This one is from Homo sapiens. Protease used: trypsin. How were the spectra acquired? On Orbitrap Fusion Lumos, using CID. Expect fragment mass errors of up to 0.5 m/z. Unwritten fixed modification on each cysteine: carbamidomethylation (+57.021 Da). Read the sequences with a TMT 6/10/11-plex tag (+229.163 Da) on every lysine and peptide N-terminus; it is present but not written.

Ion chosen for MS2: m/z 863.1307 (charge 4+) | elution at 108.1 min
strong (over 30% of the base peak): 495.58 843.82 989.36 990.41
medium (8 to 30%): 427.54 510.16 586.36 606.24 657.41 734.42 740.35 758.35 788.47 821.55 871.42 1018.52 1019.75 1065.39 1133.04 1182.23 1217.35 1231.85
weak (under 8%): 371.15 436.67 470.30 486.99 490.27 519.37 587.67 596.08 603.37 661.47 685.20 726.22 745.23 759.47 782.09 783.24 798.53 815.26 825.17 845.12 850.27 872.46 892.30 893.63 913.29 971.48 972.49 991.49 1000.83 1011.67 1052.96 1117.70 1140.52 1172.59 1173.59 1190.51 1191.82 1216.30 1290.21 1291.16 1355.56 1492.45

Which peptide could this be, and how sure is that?
1. ENLATLFGDMEDLT(ph)DEEEVPASQSTENR, 99%

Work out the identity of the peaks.
989.36 [y9] | 495.58 [y9 2+] | 990.41 [y9 isotope] | 1182.23 [b19-H3PO4 2+] | 821.55 [y7] | 734.42 [y6] | 871.42 [b6] | 1217.35 [y11] | 657.41 [b4] | 1018.52 [b7] | 758.35 [b5] | 1065.39 [y18 2+] | 606.24 [y5] | 586.36 [b3] | 740.35 [b5-H2O] | 872.46 [b6 isotope] | 1173.59 [b9-NH3] | 972.49 [y9-NH3] | 1290.21 [y22 2+] | 759.47 [b5 isotope] | 892.30 [y8] | 1190.51 [b9] | 971.48 [y9-H2O] | 519.37 [y4]

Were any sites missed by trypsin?
No, none.

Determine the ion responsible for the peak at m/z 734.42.
The ion at m/z 734.42 is y6, corresponding to the last 6 residues (QSTENR), charge 1+.

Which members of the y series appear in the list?
y4, y5, y6, y7, y8, y9, y11, y18 and y22.

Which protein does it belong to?
Protein MCM10 homolog (MCM10, Q7L590), residues 72 to 99.